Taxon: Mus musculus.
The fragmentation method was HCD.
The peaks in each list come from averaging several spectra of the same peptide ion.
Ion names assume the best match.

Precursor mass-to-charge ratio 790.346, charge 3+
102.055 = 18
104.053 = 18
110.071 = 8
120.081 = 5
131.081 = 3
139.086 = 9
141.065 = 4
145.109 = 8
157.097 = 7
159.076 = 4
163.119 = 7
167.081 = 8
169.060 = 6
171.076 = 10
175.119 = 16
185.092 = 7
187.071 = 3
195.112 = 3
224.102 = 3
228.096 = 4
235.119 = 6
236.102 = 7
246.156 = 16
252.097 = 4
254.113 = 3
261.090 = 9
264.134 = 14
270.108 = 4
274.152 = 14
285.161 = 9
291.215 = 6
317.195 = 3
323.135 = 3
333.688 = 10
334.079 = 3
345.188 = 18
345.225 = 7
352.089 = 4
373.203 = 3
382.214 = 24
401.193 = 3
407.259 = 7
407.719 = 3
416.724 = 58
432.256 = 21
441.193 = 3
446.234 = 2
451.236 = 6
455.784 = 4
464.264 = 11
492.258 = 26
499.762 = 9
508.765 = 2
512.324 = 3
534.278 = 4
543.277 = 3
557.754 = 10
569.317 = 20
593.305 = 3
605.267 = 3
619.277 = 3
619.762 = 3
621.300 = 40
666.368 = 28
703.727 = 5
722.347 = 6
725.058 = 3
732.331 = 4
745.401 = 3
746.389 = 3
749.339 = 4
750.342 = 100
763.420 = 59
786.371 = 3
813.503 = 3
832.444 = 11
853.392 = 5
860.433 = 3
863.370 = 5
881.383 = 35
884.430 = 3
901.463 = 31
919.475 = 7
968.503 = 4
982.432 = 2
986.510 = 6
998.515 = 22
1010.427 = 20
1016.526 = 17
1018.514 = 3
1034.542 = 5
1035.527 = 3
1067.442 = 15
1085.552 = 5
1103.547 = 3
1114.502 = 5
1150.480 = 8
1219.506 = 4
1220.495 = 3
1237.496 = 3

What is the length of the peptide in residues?
20 residues in total.

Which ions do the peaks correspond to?
ion	m/z
y1 +R	175.119
y2 +A	246.156
y3 +V	345.225
y4 +S	432.256
y5 +H	569.317
y5^2+	285.161
y6 +P	666.368
y6^2+	333.688
y7 +P	763.420
y7^2+	382.214
y10 +PSS[Phospho]	1114.502
y10^2+	557.754
b1 +[iTRAQ4plex]-E	274.152
b2 +A	345.188
b3 +F	492.258
b4 +E	621.300
b5 +E	750.342
b6 +M	881.383
b7 +E	1010.427
b8 +G	1067.442
y7-NH3	746.389
y8-H3PO4	832.444
y8-H3PO4^2+	416.724
y9-H3PO4	919.475
y10-H3PO4	1016.526
y10-H3PO4^2+	508.765
b5-H2O	732.331
b6-H2O	863.370
b9-H2O	1150.480
a2	317.195
a3	464.264
a4	593.305
a5	722.347
a6	853.392
a7	982.432
int. GT-CO	131.081
int. GT-H2O	141.065
int. SP-CO	157.097
int. GT	159.076
int. SP-H2O	167.081
int. EG-H2O	169.060
int. SP	185.092
int. EG	187.071
int. PP	195.112
int. PH	235.119
int. EM	261.090
int. PSS[Phospho]-H2O	334.079
int. PSS[Phospho]	352.089
immonium E	102.055
immonium M	104.053
immonium H	110.071
immonium F	120.081
cleaved tag	145.109

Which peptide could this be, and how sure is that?
[iTRAQ4plex]-EAFEEMEGTSPSS[Phospho]PPHSVAR
Confidence: 0.98

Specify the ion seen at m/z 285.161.
The peak at m/z 285.161 is assigned to y5^2+, which represents the last 5 residues (HSVAR), charge 2+.

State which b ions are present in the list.
b1, b2, b3, b4, b5, b6, b7 and b8.

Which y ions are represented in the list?
y1, y2, y3, y4, y5, y6, y7 and y10.